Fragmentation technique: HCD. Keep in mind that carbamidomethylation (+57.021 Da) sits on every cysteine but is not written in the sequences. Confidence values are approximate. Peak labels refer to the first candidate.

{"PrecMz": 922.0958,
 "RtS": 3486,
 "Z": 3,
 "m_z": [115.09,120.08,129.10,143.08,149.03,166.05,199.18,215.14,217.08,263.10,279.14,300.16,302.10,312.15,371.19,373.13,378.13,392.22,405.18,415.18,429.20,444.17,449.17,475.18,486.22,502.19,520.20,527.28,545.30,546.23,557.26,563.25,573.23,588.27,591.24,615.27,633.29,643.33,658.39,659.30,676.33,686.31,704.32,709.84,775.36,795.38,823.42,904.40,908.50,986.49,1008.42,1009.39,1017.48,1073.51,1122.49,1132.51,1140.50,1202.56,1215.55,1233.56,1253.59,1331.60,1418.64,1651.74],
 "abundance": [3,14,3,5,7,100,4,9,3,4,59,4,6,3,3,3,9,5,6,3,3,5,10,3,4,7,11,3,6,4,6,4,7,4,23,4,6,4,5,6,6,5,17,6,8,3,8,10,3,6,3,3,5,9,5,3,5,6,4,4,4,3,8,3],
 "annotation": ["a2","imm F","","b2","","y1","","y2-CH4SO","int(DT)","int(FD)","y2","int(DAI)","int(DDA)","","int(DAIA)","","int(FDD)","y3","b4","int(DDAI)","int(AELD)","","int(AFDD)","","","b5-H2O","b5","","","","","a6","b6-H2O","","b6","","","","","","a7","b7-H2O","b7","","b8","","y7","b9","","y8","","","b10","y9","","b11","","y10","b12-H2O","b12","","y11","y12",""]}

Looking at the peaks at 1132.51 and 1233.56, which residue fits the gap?
Between the peaks lies a gap of 101.05, matching threonine (T), for which the residue mass is 101.05.

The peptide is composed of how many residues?
It contains 25 residues.

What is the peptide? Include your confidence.
AAFDDAIAELDTLSEESYKDSTLIM(+15.99)
Conf.: secure

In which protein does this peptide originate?
14-3-3 protein epsilon (YWHAE, P62258), residues 197 to 221.

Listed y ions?
y1, y2, y3, y7, y8, y9, y10, y11 and y12.

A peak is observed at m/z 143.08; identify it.
The signal at m/z 143.08 corresponds to b2, namely the first 2 residues (AA), charge 1+.